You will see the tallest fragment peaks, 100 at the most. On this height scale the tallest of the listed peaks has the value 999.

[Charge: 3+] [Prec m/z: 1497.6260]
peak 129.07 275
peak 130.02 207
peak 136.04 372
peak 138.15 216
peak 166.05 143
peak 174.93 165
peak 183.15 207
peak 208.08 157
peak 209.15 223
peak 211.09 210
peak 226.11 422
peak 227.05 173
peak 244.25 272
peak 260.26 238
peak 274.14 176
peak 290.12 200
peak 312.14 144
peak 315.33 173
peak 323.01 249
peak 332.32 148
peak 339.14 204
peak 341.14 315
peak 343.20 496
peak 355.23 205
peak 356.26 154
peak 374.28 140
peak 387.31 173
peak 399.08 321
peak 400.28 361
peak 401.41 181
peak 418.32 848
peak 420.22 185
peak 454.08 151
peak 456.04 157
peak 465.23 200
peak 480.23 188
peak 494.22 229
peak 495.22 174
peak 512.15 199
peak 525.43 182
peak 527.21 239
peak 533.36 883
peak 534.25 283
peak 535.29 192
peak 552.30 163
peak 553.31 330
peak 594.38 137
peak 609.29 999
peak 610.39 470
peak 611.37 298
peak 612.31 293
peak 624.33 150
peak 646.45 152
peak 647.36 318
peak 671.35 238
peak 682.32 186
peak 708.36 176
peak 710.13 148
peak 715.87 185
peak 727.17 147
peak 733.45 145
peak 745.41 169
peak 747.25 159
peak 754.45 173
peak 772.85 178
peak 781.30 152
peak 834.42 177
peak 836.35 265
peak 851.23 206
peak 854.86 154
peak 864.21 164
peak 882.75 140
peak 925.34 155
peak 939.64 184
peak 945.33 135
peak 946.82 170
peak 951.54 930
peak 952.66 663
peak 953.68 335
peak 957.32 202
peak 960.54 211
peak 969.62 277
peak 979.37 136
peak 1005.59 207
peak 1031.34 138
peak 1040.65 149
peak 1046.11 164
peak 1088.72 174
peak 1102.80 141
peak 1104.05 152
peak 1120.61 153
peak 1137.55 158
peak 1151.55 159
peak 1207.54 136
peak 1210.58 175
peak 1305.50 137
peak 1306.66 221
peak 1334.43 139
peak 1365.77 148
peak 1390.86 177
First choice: no reliable match

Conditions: In terms of species, the sample is from Mus musculus. What were the spectra measured on? Orbitrap Fusion Lumos. Fragment tolerance: 0.5 m/z.